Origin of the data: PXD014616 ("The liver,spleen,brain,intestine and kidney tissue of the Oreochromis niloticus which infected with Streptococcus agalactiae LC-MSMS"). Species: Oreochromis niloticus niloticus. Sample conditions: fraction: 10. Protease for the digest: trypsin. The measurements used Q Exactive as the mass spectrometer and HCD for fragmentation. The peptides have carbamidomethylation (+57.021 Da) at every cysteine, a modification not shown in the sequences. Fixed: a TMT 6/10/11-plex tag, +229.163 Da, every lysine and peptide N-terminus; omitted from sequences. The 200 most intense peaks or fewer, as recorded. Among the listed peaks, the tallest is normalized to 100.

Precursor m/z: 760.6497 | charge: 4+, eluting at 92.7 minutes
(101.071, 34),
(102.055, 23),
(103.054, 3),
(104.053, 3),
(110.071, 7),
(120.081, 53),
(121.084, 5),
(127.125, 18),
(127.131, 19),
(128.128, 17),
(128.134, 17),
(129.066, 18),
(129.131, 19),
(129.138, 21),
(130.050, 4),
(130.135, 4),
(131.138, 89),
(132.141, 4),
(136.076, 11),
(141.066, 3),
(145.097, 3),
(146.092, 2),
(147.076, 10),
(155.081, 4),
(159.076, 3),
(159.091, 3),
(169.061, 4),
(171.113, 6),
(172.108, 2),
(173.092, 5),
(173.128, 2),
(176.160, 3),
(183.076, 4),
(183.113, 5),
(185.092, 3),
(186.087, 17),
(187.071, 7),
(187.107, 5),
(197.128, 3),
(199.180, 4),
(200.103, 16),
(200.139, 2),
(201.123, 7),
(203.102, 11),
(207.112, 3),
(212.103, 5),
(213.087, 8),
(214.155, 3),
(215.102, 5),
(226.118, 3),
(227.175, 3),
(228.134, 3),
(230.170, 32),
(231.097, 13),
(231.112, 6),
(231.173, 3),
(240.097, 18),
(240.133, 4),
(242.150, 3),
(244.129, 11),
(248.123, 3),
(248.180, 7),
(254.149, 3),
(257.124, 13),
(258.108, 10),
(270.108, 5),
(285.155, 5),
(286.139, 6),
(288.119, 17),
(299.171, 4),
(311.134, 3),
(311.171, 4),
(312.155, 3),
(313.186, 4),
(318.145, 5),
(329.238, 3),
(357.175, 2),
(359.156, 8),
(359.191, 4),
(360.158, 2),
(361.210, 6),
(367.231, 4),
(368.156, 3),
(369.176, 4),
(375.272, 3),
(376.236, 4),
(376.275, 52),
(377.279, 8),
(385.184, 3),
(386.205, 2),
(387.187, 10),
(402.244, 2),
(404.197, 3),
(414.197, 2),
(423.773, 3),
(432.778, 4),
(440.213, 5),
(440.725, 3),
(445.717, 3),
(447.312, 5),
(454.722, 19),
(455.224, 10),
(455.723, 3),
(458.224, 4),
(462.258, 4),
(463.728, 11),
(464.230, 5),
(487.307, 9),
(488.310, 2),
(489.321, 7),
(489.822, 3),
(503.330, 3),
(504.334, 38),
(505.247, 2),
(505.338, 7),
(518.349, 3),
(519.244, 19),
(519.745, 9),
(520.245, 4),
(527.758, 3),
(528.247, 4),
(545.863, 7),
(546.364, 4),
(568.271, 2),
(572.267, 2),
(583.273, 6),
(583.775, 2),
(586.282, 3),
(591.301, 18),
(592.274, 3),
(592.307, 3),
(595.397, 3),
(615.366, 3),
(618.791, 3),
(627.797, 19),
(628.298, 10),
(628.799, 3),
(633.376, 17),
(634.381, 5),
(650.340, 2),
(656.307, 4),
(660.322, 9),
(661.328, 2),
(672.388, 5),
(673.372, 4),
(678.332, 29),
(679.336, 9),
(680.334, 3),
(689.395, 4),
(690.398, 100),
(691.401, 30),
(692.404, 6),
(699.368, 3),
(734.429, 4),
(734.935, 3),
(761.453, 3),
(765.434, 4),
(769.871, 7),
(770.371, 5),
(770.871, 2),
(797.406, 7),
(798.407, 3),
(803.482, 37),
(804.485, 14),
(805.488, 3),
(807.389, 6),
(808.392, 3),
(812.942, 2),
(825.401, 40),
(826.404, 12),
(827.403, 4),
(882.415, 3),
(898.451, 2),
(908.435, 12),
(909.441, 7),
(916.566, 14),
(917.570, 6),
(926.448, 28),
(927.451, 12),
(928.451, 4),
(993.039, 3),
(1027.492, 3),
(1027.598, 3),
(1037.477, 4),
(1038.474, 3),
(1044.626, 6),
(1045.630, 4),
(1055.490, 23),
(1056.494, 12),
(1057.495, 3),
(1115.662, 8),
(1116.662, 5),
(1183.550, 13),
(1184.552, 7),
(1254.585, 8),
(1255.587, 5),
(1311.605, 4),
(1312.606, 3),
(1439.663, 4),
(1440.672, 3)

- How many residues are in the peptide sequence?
  Length: 24 residues.

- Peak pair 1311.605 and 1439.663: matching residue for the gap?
  With a residue mass of 128.059, glutamine (Q) matches the gap of 128.058.

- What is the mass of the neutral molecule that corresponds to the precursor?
  That works out to 3038.570 Da: (m/z − 1.00728) × 4.

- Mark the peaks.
  101.071 -> imm(Q); 102.055 -> imm(E); 104.053 -> imm(M); 120.081 -> imm(F); 121.084 -> imm(F) M+1; 127.125 -> tag reporter; 127.131 -> tag reporter; 128.128 -> tag reporter; 128.134 -> tag reporter; 129.066 -> int(AG); 129.131 -> tag reporter; 129.138 -> tag reporter; 130.135 -> tag reporter; 131.138 -> tag reporter; 132.141 -> tag reporter M+1; 145.097 -> int(TA-CO); 155.081 -> int(TA-H2O); 159.076 -> int(AD-CO); 171.113 -> int(VA); 172.108 -> int(QA-CO); 173.092 -> int(TA); 173.128 -> int(VT-CO); 183.113 -> int(VT-H2O); 186.087 -> int(GQ); 187.071 -> int(AD); 187.107 -> int(DV-CO); 199.180 -> int(LL-CO); 200.103 -> int(QA); 200.139 -> int(QV-CO); 201.123 -> int(VT); 203.102 -> int(TE-CO); 213.087 -> int(TE-H2O); 214.155 -> int(QL-CO); 215.102 -> int(DV); 227.175 -> int(LL); 228.134 -> int(QV); 230.170 -> cleaved tag; 231.097 -> int(TE); 231.173 -> cleaved tag M+1; 240.097 -> int(EQ-H2O); 242.150 -> int(QL); 257.124 -> int(QAG); 258.108 -> int(EQ); 270.108 -> int(TAD-H2O); 285.155 -> int(GQV); 286.139 -> int(ADV); 288.119 -> int(TAD); 299.171 -> int(VAQ); 313.186 -> int(AQL); 357.175 -> int(ADVA); 359.156 -> int(TEQ); 360.158 -> int(TEQ) M+1; 361.210 -> b1; 376.275 -> y1; 377.279 -> y1 M+1; 385.184 -> int(QAGQ); 386.205 -> int(GQVT); 387.187 -> int(VTAD); 402.244 -> y5^2; 414.197 -> int(DVAQ); 462.258 -> b2; 487.307 -> y2-NH3; 488.310 -> y2-NH3 M+1; 504.334 -> y2; 505.338 -> y2 M+1; 591.301 -> b3; 592.307 -> b3 M+1; 615.366 -> y3-H2O; 633.376 -> y3; 634.381 -> y3 M+1; 650.340 -> a4; 660.322 -> b4-H2O; 661.328 -> b4-H2O M+1; 672.388 -> y4-H2O; 673.372 -> y4-NH3; 678.332 -> b4; 679.336 -> b4 M+1; 680.334 -> b4 M+2; 690.398 -> y4; 691.401 -> y4 M+1; 692.404 -> y4 M+2; 797.406 -> a5; 798.407 -> a5 M+1; 803.482 -> y5; 804.485 -> y5 M+1; 805.488 -> y5 M+2; 807.389 -> b5-H2O; 808.392 -> b5-H2O M+1; 825.401 -> b5; 826.404 -> b5 M+1; 827.403 -> b5 M+2; 898.451 -> a6; 908.435 -> b6-H2O; 909.441 -> b6-H2O M+1; 916.566 -> y6; 917.570 -> y6 M+1; 926.448 -> b6; 927.451 -> b6 M+1; 928.451 -> b6 M+2; 993.039 -> y17^2; 1027.492 -> a7; 1027.598 -> y7-NH3; 1037.477 -> b7-H2O; 1038.474 -> b7-H2O M+1; 1044.626 -> y7; 1045.630 -> y7 M+1; 1055.490 -> b7; 1056.494 -> b7 M+1; 1057.495 -> b7 M+2; 1115.662 -> y8; 1116.662 -> y8 M+1; 1183.550 -> b8; 1184.552 -> b8 M+1; 1254.585 -> b9; 1255.587 -> b9 M+1; 1311.605 -> b10; 1312.606 -> b10 M+1; 1439.663 -> b11; 1440.672 -> b11 M+1

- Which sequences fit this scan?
  MTESFTEQAGQVTADVAQLLGEQK
Estimated confidence: 0.99

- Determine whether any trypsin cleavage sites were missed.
  No.

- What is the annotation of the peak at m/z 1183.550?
  m/z 1183.550 is due to b8, that is, the first 8 residues (MTESFTEQ), charge 1+.